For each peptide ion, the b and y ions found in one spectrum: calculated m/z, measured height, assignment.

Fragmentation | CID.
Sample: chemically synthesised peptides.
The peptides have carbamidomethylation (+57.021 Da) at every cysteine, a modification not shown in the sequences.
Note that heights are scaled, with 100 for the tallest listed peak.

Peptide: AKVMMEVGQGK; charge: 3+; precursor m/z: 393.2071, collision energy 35
147.113 (4) y1
150.108 (1) b3^2
195.111 (4) y4^2
200.139 (13) b2
204.134 (32) y2
215.628 (1) b4^2
244.645 (46) y5^2
281.148 (18) b5^2
299.208 (5) b3
309.166 (9) y6^2
332.193 (32) y3
345.669 (62) b6^2
374.687 (37) y7^2
389.214 (1) y4
395.204 (2) b7^2
423.714 (2) b8^2
430.248 (26) b4
440.207 (4) y8^2
487.744 (3) b9^2
488.283 (100) y5
489.741 (36) y9^2
516.254 (3) b10^2
553.788 (6) y10^2
561.289 (27) b5
617.325 (28) y6
690.331 (55) b6
748.366 (3) y7
789.400 (3) b7
846.421 (1) b8
879.406 (1) y8

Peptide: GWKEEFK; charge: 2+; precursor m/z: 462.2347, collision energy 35
147.113 (7) y1
244.108 (31) b2
251.126 (1) b4^2
294.181 (97) y2
340.684 (18) y5^2
372.203 (4) b3
389.182 (1) b6^2
423.224 (8) y3
433.724 (13) y6^2
501.246 (10) b4
552.266 (53) y4
630.288 (79) b5
680.361 (100) y5
777.357 (17) b6
866.441 (1) y6

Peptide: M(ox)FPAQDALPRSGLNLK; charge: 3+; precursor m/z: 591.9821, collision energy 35
244.166 (1) y4^2
260.197 (1) y2
295.111 (6) b2
316.192 (1) y6^2
374.240 (1) y3
392.164 (1) b3
394.243 (1) y7^2
442.769 (2) y8^2
463.201 (1) b4
487.324 (1) y4
499.311 (1) y9^2
534.830 (5) y10^2
544.345 (1) y5
592.343 (1) y11^2
615.800 (1) b11^2
631.377 (1) y6
644.311 (1) b12^2
656.373 (3) y12^2
691.891 (2) y13^2
700.853 (1) b13^2
706.286 (1) b6
740.418 (100) y14^2
757.875 (2) b14^2
777.324 (1) b7
787.478 (1) y7
813.952 (3) y15^2
814.417 (2) b15^2
884.531 (1) y8
890.408 (1) b8
997.615 (1) y9
1068.652 (1) y10
1143.562 (1) b10
1183.679 (1) y11
1230.594 (1) b11
1311.738 (1) y12

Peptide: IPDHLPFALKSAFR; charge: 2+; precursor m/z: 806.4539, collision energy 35
322.187 (1) y2
326.171 (1) b3
393.224 (1) y3
446.240 (1) b8^2
463.230 (15) b4
470.274 (1) y8^2
480.257 (4) y4
518.801 (2) y9^2
575.343 (2) y10^2
576.314 (24) b5
608.352 (2) y5
643.872 (23) y11^2
645.864 (1) b12^2
673.367 (1) b6
701.385 (11) y12^2
719.398 (2) b13^2
721.436 (6) y6
749.912 (20) y13^2
792.473 (4) y7
820.435 (1) b7
891.472 (2) b8
939.541 (1) y8
1004.556 (2) b9
1036.594 (100) y9
1132.651 (2) b10
1149.678 (11) y10
1219.683 (1) b11
1286.737 (3) y11
1290.720 (1) b12
1401.764 (2) y12
1437.789 (1) b13
1498.817 (1) y13

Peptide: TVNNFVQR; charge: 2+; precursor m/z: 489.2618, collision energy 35
175.119 (7) y1
201.123 (22) b2
275.161 (1) y4^2
303.178 (14) y2
315.166 (3) b3
332.182 (1) y5^2
389.204 (24) y6^2
402.246 (20) y3
429.209 (3) b4
438.738 (3) y7^2
549.314 (10) y4
576.278 (7) b5
663.357 (11) y5
675.346 (3) b6
777.400 (100) y6
803.405 (6) b7
876.469 (1) y7